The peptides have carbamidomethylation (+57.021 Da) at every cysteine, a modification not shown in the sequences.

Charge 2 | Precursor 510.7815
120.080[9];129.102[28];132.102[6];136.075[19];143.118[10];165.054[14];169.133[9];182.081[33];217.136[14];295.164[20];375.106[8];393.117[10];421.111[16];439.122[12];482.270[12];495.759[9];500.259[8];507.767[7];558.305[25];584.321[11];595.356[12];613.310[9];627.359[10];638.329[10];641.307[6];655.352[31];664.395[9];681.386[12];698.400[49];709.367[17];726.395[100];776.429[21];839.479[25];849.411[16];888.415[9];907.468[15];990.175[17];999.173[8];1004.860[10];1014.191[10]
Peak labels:
182.081 y1
295.164 y2
776.429 y7
907.468 y8
558.305 b5
655.352 b6
726.395 b7
839.479 b8
638.329 b6-NH3
709.367 b7-NH3
217.136 a2
627.359 a6
698.400 a7
136.075 Y immonium
Peptide: IMKANPALY (confidence 0.99)
Mods: none
Precursor error: +1.0 ppm
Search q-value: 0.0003
Protein match: Pre-mRNA-processing-splicing factor 8 (PRPF8, Q6P2Q9)
Residues: 1733-1741

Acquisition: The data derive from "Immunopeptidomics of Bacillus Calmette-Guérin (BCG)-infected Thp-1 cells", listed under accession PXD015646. Protease: none. Source instrument: Orbitrap Fusion Lumos.